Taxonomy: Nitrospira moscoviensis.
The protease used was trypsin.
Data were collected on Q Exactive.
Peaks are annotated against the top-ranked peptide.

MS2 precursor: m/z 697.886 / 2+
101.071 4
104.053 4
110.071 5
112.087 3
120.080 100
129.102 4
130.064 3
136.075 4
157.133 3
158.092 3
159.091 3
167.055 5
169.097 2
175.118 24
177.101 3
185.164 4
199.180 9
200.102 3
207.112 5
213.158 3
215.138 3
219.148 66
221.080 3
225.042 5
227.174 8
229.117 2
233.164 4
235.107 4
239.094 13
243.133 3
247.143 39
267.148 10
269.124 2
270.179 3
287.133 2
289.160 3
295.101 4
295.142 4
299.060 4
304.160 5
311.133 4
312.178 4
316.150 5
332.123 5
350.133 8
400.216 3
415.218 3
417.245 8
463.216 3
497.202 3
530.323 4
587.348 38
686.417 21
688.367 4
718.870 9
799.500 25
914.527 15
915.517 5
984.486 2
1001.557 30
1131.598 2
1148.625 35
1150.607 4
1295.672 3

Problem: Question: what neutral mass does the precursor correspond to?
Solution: In daltons, 1393.757, from (m/z − 1.00728) × 2.

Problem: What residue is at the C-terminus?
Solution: Arginine (R).

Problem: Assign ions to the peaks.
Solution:
175.12: y1 +R
304.16: y2 +E
417.25: y3 +L
530.32: y4 +I
587.35: y5 +G
686.42: y6 +V
799.50: y7 +L
914.53: y8 +D
1001.56: y9 +S
1148.63: y10 +F
247.14: b2 +VF
158.09: y1-NH3
287.13: y2-NH3
400.22: y3-NH3
1131.60: y10-NH3
219.15: a2
185.16: internal LV-CO
199.18: internal IL-CO
207.11: internal FS-CO
213.16: internal LV
215.14: internal LE-CO
227.17: internal IL
229.12: internal DL
235.11: internal FS
243.13: internal LE
267.15: internal FF-CO
270.18: internal LVG
295.14: internal FF
316.15: internal SDL
332.12: internal FSD-H2O
350.13: internal FSD
415.22: internal SDLV
463.22: internal FSDL
497.20: internal FFSD
112.09: imm. R-NH3
120.08: imm. F

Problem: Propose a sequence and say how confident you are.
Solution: VFFSDLVGILER
Reliability: 99%

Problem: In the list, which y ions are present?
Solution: y1, y2, y3, y4, y5, y6, y7, y8, y9 and y10.